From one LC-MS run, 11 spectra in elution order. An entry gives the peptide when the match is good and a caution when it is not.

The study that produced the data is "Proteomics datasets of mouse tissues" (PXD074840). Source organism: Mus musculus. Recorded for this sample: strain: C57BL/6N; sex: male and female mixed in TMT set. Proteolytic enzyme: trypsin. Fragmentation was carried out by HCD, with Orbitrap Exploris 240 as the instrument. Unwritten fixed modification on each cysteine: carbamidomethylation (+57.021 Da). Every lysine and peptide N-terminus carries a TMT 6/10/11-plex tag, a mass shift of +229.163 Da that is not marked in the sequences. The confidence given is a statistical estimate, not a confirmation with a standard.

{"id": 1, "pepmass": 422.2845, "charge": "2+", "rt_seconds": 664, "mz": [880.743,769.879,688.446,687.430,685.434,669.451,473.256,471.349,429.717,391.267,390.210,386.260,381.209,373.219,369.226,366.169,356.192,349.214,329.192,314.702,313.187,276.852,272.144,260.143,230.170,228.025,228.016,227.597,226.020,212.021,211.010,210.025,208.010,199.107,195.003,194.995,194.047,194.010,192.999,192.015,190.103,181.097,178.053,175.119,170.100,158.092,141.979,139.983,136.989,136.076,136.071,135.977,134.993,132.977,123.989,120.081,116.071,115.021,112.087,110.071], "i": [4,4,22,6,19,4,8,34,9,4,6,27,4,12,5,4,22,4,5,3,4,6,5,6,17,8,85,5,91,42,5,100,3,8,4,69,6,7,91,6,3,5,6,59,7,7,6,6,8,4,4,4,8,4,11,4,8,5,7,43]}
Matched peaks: no assignments
Potential peptides: unknown

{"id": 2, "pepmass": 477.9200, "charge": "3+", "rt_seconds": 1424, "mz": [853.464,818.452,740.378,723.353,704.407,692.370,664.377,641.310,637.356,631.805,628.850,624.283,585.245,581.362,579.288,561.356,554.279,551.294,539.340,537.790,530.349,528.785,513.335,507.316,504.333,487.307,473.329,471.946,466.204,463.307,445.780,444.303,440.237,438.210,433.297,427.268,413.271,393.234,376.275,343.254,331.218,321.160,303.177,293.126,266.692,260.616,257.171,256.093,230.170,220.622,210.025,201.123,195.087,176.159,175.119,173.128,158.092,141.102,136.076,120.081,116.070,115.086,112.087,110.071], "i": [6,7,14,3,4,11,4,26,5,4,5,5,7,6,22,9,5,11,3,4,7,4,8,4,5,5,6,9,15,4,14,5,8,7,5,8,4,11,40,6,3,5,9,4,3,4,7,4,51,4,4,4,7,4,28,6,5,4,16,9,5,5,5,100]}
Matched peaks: no assignments
Potential peptides: unidentified

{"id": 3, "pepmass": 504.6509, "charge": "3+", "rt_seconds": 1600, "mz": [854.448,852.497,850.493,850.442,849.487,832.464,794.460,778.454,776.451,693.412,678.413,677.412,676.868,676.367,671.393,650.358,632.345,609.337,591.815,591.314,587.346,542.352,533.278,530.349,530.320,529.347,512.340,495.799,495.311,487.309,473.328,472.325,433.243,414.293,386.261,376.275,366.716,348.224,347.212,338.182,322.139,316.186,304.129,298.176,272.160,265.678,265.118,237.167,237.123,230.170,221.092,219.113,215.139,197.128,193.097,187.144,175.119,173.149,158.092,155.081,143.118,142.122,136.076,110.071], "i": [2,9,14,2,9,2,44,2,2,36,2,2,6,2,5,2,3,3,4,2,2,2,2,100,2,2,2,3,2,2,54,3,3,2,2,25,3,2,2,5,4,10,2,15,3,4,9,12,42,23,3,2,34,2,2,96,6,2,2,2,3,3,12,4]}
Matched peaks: no assignments
Potential peptides: no peptide assigned

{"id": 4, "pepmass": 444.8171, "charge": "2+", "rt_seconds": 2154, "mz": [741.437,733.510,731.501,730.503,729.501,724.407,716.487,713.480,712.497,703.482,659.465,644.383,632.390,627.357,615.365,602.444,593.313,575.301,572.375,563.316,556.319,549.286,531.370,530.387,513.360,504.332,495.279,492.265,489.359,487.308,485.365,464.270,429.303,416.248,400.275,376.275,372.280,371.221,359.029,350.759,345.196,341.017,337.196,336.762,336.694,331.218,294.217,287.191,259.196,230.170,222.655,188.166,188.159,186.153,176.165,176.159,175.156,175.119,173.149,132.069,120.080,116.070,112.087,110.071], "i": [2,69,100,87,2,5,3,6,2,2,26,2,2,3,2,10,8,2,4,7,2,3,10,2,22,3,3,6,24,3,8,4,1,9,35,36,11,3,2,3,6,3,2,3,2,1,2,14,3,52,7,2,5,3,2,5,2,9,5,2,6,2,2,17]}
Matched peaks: no assignments
Potential peptides: none found

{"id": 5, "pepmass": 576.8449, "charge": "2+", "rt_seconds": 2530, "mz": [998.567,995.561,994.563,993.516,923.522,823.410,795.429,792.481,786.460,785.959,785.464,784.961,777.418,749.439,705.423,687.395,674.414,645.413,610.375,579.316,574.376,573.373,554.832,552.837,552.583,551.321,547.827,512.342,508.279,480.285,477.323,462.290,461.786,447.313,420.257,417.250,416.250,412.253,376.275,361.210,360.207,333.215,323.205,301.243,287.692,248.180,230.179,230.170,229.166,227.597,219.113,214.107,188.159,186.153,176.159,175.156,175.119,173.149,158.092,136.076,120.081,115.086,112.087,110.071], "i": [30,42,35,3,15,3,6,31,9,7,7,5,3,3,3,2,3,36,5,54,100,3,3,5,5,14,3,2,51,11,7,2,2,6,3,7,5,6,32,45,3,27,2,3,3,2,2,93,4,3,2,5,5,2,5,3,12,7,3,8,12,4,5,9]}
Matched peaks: no assignments
Potential peptides: not identified

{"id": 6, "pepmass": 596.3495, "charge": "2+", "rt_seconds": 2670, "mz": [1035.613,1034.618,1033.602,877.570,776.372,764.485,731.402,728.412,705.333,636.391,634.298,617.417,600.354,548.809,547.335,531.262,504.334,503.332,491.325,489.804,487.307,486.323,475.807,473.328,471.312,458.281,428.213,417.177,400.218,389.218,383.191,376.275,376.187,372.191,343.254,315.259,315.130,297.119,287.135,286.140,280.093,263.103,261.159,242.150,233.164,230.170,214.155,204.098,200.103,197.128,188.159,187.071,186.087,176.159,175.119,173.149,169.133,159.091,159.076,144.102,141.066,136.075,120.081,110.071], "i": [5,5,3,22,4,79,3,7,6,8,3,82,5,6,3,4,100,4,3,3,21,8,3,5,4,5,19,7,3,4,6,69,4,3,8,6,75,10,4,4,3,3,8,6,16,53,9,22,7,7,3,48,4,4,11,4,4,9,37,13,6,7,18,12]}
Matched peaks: no assignments
Potential peptides: no peptide assigned

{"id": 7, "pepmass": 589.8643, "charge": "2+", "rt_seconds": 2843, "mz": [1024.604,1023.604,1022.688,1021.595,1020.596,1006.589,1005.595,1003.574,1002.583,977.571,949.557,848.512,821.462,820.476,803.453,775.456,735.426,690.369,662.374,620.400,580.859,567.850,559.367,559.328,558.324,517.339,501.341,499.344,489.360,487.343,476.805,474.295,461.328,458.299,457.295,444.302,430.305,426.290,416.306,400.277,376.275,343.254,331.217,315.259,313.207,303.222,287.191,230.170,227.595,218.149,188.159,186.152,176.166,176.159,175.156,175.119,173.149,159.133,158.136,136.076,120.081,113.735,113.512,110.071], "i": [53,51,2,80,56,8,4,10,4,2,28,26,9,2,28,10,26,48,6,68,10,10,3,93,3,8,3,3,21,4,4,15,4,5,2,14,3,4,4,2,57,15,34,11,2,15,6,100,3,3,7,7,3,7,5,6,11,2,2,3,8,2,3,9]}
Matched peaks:
mz,ion
175.119,y1 +R
331.217,y2 +R
343.254,b1 +I
444.302,b2 +T
735.426,b4 +YQ
848.512,b5 +I
313.207,y2-H2O
426.290,b2-H2O
315.259,a1
416.306,a2
580.859,parent-H2O++
136.076,imm. Y
230.170,cleaved tag
Potential peptides:
  ITYQIRR	toss-up, 45%
  other	toss-up, 55%

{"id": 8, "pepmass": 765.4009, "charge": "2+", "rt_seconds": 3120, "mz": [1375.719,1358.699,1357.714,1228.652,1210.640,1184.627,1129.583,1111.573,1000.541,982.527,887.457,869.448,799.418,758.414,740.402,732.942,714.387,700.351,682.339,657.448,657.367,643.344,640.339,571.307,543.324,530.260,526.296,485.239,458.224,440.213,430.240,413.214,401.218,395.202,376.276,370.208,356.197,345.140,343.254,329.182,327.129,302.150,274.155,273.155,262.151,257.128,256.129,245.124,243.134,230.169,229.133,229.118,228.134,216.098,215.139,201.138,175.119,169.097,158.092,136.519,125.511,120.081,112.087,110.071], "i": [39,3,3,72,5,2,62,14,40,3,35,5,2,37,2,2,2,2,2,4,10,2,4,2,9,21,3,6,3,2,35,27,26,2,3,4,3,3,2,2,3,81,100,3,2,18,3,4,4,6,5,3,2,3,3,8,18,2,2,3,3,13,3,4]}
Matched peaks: no assignments
Potential peptides: unknown

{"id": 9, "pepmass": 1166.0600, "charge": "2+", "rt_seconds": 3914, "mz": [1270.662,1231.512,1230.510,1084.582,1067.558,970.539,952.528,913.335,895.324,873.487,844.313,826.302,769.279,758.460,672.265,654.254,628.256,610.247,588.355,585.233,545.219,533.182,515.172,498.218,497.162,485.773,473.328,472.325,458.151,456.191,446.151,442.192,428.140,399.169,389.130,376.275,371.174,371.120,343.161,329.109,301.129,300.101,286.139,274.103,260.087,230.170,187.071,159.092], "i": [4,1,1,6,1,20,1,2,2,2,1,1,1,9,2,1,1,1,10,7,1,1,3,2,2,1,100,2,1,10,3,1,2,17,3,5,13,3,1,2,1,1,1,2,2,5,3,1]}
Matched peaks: no assignments
Potential peptides: none found

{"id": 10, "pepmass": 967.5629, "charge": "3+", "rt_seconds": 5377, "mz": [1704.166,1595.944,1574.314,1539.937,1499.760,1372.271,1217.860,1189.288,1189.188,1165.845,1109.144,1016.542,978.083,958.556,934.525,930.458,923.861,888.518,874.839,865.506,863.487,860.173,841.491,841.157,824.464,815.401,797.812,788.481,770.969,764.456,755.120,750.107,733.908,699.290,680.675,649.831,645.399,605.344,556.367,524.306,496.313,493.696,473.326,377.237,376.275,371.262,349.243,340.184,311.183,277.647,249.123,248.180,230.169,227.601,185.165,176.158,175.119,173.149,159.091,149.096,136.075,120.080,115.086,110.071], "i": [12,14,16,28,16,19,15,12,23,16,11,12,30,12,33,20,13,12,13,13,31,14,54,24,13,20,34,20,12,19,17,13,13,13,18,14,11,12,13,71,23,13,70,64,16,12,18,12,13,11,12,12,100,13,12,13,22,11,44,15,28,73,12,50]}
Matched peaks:
mz,ion
1539.937,y10
1189.188,y17++
377.237,b1 +F
524.306,b2 +F
863.487,b5 +PLE
934.525,b6 +A
888.518,b11++
349.243,a1
496.313,a2
340.184,internal PLE
120.080,imm. F
159.091,imm. W
230.169,cleaved tag
Potential peptides:
  FFPLEAWQIGKKGTVMTFL	likely, 75%
  other	long shot, 25%

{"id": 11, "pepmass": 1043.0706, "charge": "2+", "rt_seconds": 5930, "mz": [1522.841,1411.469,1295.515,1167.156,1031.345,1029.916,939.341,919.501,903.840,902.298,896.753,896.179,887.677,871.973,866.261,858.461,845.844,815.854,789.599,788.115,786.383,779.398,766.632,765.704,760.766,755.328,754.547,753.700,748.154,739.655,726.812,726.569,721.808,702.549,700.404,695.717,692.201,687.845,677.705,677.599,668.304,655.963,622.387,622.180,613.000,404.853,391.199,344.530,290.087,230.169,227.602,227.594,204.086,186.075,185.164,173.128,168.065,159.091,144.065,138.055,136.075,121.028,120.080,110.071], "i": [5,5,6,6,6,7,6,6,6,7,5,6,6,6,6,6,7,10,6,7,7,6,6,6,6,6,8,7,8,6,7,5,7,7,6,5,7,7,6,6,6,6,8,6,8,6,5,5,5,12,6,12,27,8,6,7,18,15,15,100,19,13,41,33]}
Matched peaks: no assignments
Potential peptides: unassigned